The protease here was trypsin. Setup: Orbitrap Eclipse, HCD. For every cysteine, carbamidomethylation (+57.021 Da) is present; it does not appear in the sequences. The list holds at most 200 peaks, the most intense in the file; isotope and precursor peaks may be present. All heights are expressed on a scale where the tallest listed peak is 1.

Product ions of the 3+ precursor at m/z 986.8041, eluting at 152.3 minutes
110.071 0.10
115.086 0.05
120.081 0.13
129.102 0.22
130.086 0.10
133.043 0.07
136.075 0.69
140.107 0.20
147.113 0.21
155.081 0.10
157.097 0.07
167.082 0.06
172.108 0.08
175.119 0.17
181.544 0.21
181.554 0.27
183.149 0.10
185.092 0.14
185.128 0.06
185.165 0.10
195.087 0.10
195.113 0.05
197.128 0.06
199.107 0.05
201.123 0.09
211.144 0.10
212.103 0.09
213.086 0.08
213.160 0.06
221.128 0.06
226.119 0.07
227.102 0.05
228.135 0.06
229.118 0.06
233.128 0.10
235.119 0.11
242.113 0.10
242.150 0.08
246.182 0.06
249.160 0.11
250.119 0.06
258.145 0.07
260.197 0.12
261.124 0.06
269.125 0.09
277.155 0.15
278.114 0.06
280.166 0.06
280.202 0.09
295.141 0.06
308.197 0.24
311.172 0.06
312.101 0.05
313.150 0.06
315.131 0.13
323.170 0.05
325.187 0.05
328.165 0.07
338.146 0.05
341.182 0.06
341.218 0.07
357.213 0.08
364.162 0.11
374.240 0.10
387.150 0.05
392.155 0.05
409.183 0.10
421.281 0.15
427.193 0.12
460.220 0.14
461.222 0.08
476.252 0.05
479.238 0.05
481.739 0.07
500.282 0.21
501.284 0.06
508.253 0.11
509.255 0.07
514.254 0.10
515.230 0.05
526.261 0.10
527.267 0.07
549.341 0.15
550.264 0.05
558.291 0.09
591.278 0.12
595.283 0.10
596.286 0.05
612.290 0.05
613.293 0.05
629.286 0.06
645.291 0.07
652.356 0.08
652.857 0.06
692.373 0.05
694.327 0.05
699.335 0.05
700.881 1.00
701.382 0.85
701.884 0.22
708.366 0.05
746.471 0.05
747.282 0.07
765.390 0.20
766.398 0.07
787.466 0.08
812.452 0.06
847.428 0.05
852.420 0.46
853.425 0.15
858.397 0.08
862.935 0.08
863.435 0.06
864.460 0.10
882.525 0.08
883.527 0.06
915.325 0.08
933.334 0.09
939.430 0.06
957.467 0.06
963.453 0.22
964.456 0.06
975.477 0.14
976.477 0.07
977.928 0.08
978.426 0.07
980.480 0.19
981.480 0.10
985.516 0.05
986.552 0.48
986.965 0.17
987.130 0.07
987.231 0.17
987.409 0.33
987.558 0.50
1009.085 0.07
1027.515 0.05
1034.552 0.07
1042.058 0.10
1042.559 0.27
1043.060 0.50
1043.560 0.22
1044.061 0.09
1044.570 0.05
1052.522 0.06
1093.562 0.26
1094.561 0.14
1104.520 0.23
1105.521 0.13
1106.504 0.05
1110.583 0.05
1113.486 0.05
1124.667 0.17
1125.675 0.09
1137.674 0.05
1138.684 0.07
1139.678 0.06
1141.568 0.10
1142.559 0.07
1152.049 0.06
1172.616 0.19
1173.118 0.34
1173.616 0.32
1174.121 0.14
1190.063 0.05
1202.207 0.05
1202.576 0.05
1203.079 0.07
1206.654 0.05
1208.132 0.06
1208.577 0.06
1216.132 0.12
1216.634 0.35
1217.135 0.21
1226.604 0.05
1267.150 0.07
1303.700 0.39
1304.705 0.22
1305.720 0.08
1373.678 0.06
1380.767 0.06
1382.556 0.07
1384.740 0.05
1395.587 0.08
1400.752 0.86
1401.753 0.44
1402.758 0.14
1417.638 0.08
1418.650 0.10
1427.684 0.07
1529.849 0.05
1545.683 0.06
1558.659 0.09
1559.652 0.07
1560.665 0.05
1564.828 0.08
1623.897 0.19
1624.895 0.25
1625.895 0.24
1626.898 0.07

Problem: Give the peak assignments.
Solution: 129.102 = y1-H2O+ | 130.086 = y1-NH3+ | 133.043 = imm(C(cam)) | 136.075 = imm(Y) | 147.113 = y1+ | 242.150 = int. LAG | 249.160 = a2+ | 260.197 = y2+ | 277.155 = b2+ | 308.197 = int. PPI | 315.131 = int. AGAD | 357.213 = y3-NH3+ | 374.240 = y3+ | 392.155 = int. NYN | 421.281 = int. PPII | 476.252 = b5+ | 481.739 = y9-H2O++ | 514.254 = int. PSTVE | 549.341 = int. PPIIQ | 591.278 = b6+ | 645.291 = int. PSTVEM | 652.356 = y12++ | 652.857 = y12++ isotope | 692.373 = y13-NH3++ | 700.881 = y13++ | 701.382 = y13++ isotope | 701.884 = y13++ 2nd isotope | 708.366 = y6+ | 765.390 = y7+ | 766.398 = y7+ isotope | 852.420 = y8+ | 853.425 = y8+ isotope | 858.397 = b9-H2O+ | 957.467 = b10-H2O+ | 963.453 = y9-NH3+ | 964.456 = y9-NH3+ isotope | 975.477 = b10+ | 976.477 = b10+ isotope | 980.480 = y9+ | 981.480 = y9+ isotope | 1093.562 = y10+ | 1094.561 = y10+ isotope | 1104.520 = b11+ | 1105.521 = b11+ isotope | 1206.654 = y11+ | 1303.700 = y12+ | 1304.705 = y12+ isotope | 1395.587 = b13+ | 1400.752 = y13+ | 1401.753 = y13+ isotope | 1402.758 = y13+ 2nd isotope | 1558.659 = b14+ | 1559.652 = b14+ isotope | 1560.665 = b14+ 2nd isotope

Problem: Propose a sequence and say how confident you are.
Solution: YLAGADPSTVEMCYPPIIQSGGNYNLK (0.99)

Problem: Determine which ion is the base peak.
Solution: m/z 700.881 represents y13++, namely the last 13 residues (PPIIQSGGNYNLK), charge 2+.

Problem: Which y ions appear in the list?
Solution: y1, y2, y3, y6, y7, y8, y9, y10, y11, y12 and y13.

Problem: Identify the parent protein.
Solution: FACT complex subunit SPT16 (SUPT16H, Q9Y5B9, Homo sapiens), residues 230 to 256.